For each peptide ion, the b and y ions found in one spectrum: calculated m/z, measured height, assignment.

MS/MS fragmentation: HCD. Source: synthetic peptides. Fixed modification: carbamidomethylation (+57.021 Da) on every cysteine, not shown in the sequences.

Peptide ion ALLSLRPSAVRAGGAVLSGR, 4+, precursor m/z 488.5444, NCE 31
pic 175.119 / 2 <y1+>, pic 185.128 / 7 <b2+>, pic 432.257 / 1 <y4+>, pic 522.978 / 5 <y16+++>,
pic 551.988 / 39 <y17+++>, pic 589.683 / 100 <y18+++>, pic 627.378 / 6 <y19+++>, pic 649.370 / 6 <y14++>

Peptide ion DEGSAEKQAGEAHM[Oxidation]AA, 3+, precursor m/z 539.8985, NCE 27
pic 161.092 / 1 <y2+>, pic 245.077 / 46 <b2+>, pic 302.098 / 7 <b3+>, pic 308.127 / 4 <y3+>,
pic 351.647 / 2 <y7++>, pic 387.166 / 2 <y8++>, pic 389.130 / 4 <b4+>, pic 423.185 / 3 <b8++>,
pic 445.186 / 4 <y4+>, pic 458.704 / 2 <b9++>, pic 515.243 / 5 <y10++>, pic 516.224 / 7 <y5+>,
pic 579.764 / 6 <y11++>, pic 589.210 / 1 <b6+>, pic 615.283 / 16 <y12++>, pic 645.266 / 3 <y6+>,
pic 658.799 / 13 <y13++>, pic 687.309 / 100 <y14++>, pic 702.288 / 14 <y7+>, pic 717.305 / 2 <b7+>,
pic 751.831 / 1 <y15++>, pic 764.820 / 2 <b15++>, pic 773.325 / 6 <y8+>, pic 845.364 / 2 <b8+>,
pic 901.383 / 2 <y9+>

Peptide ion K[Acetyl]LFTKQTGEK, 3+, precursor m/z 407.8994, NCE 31
pic 147.113 / 68 <y1+>, pic 276.155 / 12 <y2+>, pic 284.197 / 71 <b2+>, pic 333.177 / 49 <y3+>,
pic 345.693 / 26 <y6++>, pic 394.737 / 1 <b6++>, pic 396.217 / 44 <y7++>, pic 431.265 / 44 <b3+>,
pic 434.225 / 90 <y4+>, pic 469.751 / 100 <y8++>, pic 526.293 / 34 <y9++>, pic 532.313 / 10 <b4+>,
pic 562.283 / 58 <y5+>, pic 690.378 / 57 <y6+>, pic 788.466 / 3 <b6+>, pic 791.426 / 86 <y7+>,
pic 938.494 / 17 <y8+>

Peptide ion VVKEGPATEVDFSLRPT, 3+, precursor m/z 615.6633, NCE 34
pic 120.066 / 2 <y1+>, pic 199.144 / 18 <b2+>, pic 217.118 / 30 <y2+>, pic 327.239 / 2 <b3+>,
pic 341.200 / 1 <b7++>, pic 360.706 / 3 <y6++>, pic 373.219 / 15 <y3+>, pic 391.724 / 3 <b8++>,
pic 456.282 / 6 <b4+>, pic 486.303 / 27 <y4+>, pic 513.303 / 5 <b5+>, pic 573.336 / 71 <y5+>,
pic 681.393 / 8 <b7+>, pic 720.404 / 70 <y6+>, pic 782.441 / 7 <b8+>, pic 814.936 / 4 <b15++>,
pic 823.923 / 13 <y15++>, pic 835.431 / 100 <y7+>, pic 873.457 / 3 <y16++>, pic 911.483 / 20 <b9+>,
pic 934.499 / 33 <y8+>, pic 1010.552 / 1 <b10+>, pic 1063.542 / 8 <y9+>, pic 1125.579 / 5 <b11+>,
pic 1164.589 / 4 <y10+>, pic 1332.679 / 2 <y12+>, pic 1389.701 / 2 <y13+>, pic 1518.743 / 2 <y14+>

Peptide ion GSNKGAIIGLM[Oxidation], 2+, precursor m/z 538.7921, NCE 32
pic 166.053 / 100 <y1+>, pic 279.137 / 16 <y2+>, pic 336.159 / 15 <y3+>, pic 387.199 / 3 <b4+>,
pic 444.220 / 3 <b5+>, pic 449.243 / 12 <y4+>, pic 515.257 / 10 <b6+>, pic 562.327 / 2 <y5+>,
pic 628.341 / 18 <b7+>, pic 741.425 / 11 <b8+>, pic 798.447 / 20 <b9+>, pic 911.531 / 9 <b10+>

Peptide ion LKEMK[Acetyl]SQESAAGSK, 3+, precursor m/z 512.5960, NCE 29
pic 147.113 / 8 <y1+>, pic 217.124 / 2 <y5++>, pic 234.145 / 9 <y2+>, pic 242.186 / 22 <b2+>,
pic 260.640 / 4 <y6++>, pic 291.166 / 30 <y3+>, pic 336.691 / 16 <b5++>, pic 362.203 / 39 <y4+>,
pic 371.229 / 9 <b3+>, pic 389.190 / 6 <y8++>, pic 432.707 / 4 <y9++>, pic 433.241 / 32 <y5+>,
pic 444.236 / 5 <b7++>, pic 502.269 / 17 <b4+>, pic 508.758 / 10 <b8++>, pic 517.759 / 11 <y10++>,
pic 520.273 / 100 <y6+>, pic 552.274 / 2 <b9++>, pic 583.280 / 2 <y11++>, pic 649.315 / 85 <y7+>,
pic 672.375 / 28 <b5+>, pic 695.338 / 2 <b13++>, pic 711.848 / 17 <y13++>, pic 759.407 / 12 <b6+>,
pic 777.374 / 16 <y8+>, pic 864.406 / 24 <y9+>, pic 887.466 / 7 <b7+>, pic 1016.508 / 2 <b8+>,
pic 1034.511 / 2 <y10+>

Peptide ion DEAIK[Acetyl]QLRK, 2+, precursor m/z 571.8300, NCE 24
pic 147.113 / 23 <y1+>, pic 245.077 / 42 <b2+>, pic 300.155 / 9 <b5++>, pic 303.214 / 13 <y2+>,
pic 316.114 / 66 <b3+>, pic 357.735 / 8 <y5++>, pic 414.277 / 27 <y6++>, pic 416.298 / 12 <y3+>,
pic 429.198 / 21 <b4+>, pic 449.795 / 100 <y7++>, pic 498.777 / 9 <b8++>, pic 514.317 / 53 <y8++>,
pic 544.357 / 32 <y4+>, pic 599.304 / 11 <b5+>, pic 714.462 / 84 <y5+>, pic 727.362 / 3 <b6+>,
pic 827.546 / 31 <y6+>, pic 898.583 / 32 <y7+>, pic 996.547 / 22 <b8+>